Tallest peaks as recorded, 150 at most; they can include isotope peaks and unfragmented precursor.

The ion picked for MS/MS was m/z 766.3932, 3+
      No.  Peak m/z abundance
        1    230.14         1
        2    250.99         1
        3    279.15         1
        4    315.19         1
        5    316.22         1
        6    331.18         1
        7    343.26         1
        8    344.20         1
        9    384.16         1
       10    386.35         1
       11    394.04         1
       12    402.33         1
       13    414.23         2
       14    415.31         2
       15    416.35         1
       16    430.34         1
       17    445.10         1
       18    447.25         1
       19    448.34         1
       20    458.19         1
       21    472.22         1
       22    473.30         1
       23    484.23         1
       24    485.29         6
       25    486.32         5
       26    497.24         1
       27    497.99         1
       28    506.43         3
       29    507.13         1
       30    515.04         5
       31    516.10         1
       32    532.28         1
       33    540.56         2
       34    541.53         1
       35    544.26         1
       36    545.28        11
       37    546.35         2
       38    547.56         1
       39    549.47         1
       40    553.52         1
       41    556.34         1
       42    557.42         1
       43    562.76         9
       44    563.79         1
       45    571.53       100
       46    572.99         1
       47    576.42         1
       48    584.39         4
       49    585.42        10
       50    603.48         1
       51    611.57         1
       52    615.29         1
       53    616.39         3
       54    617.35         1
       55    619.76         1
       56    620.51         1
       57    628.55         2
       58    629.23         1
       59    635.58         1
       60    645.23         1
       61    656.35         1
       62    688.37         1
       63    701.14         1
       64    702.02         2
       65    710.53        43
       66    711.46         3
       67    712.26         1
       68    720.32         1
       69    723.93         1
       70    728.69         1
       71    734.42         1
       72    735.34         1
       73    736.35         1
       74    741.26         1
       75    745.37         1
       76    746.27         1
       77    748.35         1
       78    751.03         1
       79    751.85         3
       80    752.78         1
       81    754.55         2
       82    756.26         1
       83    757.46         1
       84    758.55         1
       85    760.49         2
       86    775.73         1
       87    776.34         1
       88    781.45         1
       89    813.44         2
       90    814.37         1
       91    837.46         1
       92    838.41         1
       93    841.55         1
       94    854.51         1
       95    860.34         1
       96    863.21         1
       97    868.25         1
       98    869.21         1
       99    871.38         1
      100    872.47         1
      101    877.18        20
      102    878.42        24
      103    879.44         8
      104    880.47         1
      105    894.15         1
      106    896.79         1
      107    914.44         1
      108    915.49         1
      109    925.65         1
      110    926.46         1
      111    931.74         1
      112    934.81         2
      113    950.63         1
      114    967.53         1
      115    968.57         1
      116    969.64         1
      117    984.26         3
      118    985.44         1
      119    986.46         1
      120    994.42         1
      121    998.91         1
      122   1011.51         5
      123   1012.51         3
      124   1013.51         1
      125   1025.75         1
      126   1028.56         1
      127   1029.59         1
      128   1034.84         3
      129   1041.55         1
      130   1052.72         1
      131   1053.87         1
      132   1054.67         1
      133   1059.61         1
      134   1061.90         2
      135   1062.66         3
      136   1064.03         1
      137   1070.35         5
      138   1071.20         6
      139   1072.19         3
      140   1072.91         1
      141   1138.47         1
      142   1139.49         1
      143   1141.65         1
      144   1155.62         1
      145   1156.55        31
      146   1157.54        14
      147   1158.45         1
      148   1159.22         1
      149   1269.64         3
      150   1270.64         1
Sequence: (tmt)-TVDAFDYDLPTGQISNRR [near certain, 99%]
Modifications: a TMT 6/10/11-plex tag on the N-terminus
Elemental formula: C97[13C]4H158N27[15N]O33
Precursor error: -3.2 ppm
Intensity explained: 70%
Backbone bonds with an ion: 5 of 17
Protein match: Regucalcin (Rgn, Q03336)
Protein's organism: Rattus norvegicus
Neutral mass: 2296.158 Da
Order not fixed by the main ion series: T1-D3, F5-D6, Y7-D8, P10-R18
Ion assignments:
m/z 515.04: y(9)^2+
m/z 571.53: y(10)^2+
m/z 710.53: y(12)^2+
m/z 877.18: y(15)^2+
m/z 585.42: y(15)^3+
m/z 545.28: b(3)
m/z 616.39: b(4)
m/z 878.42: b(6)
m/z 1156.55: b(8)
m/z 1269.64: b(9)
m/z 1011.51: y(9)-NH3
m/z 562.76: y(10)-NH3^2+ or y(10)-H2O^2+
m/z 760.49: parent-H2O^3+
m/z 546.35: b(3) M+1
m/z 617.35: b(4) M+1
m/z 879.44: b(6) M+1
m/z 1012.51: y(9)-NH3 M+1
m/z 1157.54: b(8) M+1
m/z 1270.64: b(9) M+1

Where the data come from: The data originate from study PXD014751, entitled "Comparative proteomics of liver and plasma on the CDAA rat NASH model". Species: Rattus norvegicus. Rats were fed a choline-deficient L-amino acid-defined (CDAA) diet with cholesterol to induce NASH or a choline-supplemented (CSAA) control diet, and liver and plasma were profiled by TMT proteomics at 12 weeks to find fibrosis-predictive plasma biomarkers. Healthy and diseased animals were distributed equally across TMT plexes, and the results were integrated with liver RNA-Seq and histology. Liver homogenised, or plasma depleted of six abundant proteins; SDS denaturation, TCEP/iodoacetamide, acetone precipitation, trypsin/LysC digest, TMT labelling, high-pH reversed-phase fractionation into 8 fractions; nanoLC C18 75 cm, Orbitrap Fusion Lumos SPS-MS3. The sample: strain: Han Wistar (RjHan:WI); time: 12 weeks on diet; diet: CDAA and CSAA animals mixed in one TMT plex. Digestion of the proteins employed trypsin. For these measurements the instrument was Orbitrap Fusion Lumos and fragmentation was done by CID. Fragments were measured at unit resolution, so match them within 0.5 m/z.